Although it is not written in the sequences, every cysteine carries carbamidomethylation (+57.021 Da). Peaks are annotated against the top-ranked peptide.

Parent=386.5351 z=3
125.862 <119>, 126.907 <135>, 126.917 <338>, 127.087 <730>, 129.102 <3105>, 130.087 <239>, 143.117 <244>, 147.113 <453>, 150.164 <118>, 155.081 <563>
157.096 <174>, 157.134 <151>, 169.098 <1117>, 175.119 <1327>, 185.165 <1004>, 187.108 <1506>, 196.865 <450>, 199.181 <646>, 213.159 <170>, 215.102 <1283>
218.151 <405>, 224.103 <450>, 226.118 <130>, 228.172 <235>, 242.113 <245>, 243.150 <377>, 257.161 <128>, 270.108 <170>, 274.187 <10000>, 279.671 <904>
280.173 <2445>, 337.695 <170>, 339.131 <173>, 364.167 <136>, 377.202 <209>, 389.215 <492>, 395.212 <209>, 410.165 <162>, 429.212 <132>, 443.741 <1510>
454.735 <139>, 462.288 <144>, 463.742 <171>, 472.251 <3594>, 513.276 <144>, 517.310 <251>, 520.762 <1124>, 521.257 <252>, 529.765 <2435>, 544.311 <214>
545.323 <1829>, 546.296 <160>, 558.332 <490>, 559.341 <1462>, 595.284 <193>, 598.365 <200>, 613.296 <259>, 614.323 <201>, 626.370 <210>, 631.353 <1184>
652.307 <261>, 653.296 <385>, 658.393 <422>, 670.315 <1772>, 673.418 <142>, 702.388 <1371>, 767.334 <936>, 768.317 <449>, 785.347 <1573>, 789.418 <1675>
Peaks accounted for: 274.187 is y2, 472.251 is y9++, 529.765 is y10++, 789.418 is y7, 443.741 is y8++, 187.108 is a2, 702.388 is y6, 175.119 is y1, 215.102 is b2, 631.353 is y5, 520.762 is y10-H2O++, 127.087 is GP-CO internal, 155.081 is GP internal, 389.215 is y3, 224.103 is GPS-H2O internal, 613.296 is PSANKD internal, 521.257 is y10-NH3++, 517.310 is y4, 242.113 is GPS internal, 395.212 is y7++, 614.323 is y5-NH3, 463.742 is y9-NH3++, 270.108 is DGP internal, 429.212 is ANKD internal, 257.161 is y2-NH3
Proposed sequence: VDGPSANKDVR [very high]
Modified residues: none | Monoisotopic mass: 1156.5836 Da | Error: -0.2 ppm | Intensity explained: 56% | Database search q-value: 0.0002 | Order not fixed by the main ion series: none

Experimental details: The peptides result from digestion with trypsin. For these spectra the fragmentation method was HCD.